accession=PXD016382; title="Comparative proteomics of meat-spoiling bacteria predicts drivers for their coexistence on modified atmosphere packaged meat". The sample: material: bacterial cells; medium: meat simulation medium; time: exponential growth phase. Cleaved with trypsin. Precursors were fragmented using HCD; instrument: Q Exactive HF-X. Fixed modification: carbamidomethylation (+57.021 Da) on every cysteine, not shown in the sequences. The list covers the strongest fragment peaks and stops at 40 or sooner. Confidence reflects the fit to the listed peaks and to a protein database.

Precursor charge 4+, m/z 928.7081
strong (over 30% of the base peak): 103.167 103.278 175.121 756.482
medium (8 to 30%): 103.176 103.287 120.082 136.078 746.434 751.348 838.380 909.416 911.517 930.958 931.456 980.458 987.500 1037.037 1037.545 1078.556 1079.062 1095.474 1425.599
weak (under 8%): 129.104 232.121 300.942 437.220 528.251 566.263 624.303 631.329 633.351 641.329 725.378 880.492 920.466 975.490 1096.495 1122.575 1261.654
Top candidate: RLAYEINDFKDGFYQLVTINSEDAASGQEFDR
Match probability: 0.99
Mods: none | Error: +14.6 ppm | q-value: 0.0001 | Protein: Small ribosomal subunit protein bS6 (rpsF, A0A1D2L7S2) | Neutral mass: 3710.803 Da | Stretches of unproven order: R1-E5, N7-D8, K10-Q15, N20-E22, G27-Q28, F30-D31
Annotated peaks: y1 at 175.121, y3 at 437.220, y4 at 566.263, y6 at 751.348, y7 at 838.380, y8 at 909.416, y9 at 980.458, y10 at 1095.474, y13 at 1425.599, b5 at 633.351, b6 at 746.434, b8 at 975.490, b9 at 1122.575, b15^2+ at 930.958, b16^2+ at 987.500, b17^2+ at 1037.037, b18^3+ at 725.378, b18-H2O^2+ at 1078.556, b18-NH3^2+ at 1079.062, immonium F at 120.082, immonium Y at 136.078, b15^2+ iso1 at 931.456, b17^2+ iso1 at 1037.545